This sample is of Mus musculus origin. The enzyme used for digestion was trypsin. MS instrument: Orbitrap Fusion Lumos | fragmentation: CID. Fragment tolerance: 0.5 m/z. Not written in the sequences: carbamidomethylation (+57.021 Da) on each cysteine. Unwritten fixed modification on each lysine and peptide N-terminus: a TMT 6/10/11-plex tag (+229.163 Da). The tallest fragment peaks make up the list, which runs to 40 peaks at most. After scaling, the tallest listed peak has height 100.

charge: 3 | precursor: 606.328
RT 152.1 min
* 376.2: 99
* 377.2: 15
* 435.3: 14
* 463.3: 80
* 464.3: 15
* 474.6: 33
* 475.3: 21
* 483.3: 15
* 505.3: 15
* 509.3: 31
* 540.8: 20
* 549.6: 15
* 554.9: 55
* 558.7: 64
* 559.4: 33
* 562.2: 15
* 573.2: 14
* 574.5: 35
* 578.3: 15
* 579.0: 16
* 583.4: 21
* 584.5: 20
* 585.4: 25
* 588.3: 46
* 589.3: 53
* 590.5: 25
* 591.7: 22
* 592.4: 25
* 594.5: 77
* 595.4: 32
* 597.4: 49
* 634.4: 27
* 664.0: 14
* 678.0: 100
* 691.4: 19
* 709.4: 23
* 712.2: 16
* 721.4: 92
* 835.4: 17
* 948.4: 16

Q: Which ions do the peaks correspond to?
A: 376.2: y1, 463.3: y2, 709.4: y4, 435.3: y5(2+), 592.4: y9(2+), 634.4: b4, 835.4: b7, 948.4: b8, 474.6: b8(2+), 554.9: b9(2+), 678.0: b11(2+), 721.4: b12(2+), 583.4: y9-18(2+), 691.4: b5 or y4-18, 377.2: y1 isotope, 464.3: y2 isotope

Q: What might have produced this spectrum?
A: SGM[Oxidation]IGSGLCVFSK
Conf.: high, 99%
Also possible: none in contention